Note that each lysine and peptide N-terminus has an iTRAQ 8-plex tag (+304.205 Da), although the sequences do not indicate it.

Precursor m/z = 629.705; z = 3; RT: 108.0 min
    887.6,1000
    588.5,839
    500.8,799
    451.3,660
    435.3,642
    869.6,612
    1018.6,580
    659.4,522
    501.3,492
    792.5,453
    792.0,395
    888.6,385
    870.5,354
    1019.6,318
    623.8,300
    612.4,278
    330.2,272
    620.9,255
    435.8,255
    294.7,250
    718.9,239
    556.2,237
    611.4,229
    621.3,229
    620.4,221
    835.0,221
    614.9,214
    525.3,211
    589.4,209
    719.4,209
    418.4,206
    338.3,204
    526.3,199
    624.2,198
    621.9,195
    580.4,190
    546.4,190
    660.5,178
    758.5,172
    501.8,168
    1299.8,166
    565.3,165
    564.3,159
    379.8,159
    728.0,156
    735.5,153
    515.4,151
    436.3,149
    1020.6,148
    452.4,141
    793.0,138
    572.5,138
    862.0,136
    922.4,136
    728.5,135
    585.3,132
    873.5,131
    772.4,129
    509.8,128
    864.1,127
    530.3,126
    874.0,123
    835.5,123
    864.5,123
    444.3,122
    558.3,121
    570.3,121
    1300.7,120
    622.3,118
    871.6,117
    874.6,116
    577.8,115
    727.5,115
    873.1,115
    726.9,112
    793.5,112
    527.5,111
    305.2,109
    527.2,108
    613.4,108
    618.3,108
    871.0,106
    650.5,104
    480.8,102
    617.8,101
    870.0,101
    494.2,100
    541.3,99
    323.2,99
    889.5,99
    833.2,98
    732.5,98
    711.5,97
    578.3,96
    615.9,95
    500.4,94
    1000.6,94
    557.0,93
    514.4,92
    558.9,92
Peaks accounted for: 887.6 (b5) | 588.5 (y2) | 500.8 (y6++) | 451.3 (y1) | 435.3 (y5++) | 869.6 (y5) | 1018.6 (b6) | 659.4 (y3 or b3) | 888.6 (b5 M+1) | 1019.6 (b6 M+1) | 718.9 (b10++) | 614.9 (y8++ or b8++) | 589.4 (y2 M+1) | 418.4 (b1) | 546.4 (b2) | 758.5 (b4) | 1299.8 (b9) | 565.3 (y7++) | 735.5 (y10++) | 452.4 (y1 M+1) | 772.4 (y4) | 509.8 (b6++) | 444.3 (b5++) | 558.3 (b7++) | 570.3 (y2-H2O) | 1300.7 (b9 M+1) | 650.5 (b9++) | 1000.6 (y6)
Best hit: LQLVEMPLAHK (secure, 99%)
Formula: C72[13C]14H147N21[15N]2O21S
Intensity explained: 44%
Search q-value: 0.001
Protein match: Serpin H1 (Serpinh1, P29457)
Position in protein: 252-262
Taxon: Rattus norvegicus
Measured neutral mass: 1886.093 Da

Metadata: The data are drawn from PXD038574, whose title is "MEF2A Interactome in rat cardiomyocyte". Organism of origin: Rattus norvegicus. Sample details: strain: Sprague Dawley; material: primary neonatal cardiomyocytes; treatment: anti-Flag immunoprecipitation; medium: DMEM/F12 with 10% fetal bovine serum; mixed conditions: 3 Flag-MEF2A transfected and 3 non-transfected control IPs. Proteins were subjected to digestion with trypsin. Acquisition: CID on Orbitrap Fusion. Fragment masses are of low resolution, good to about 0.5 m/z.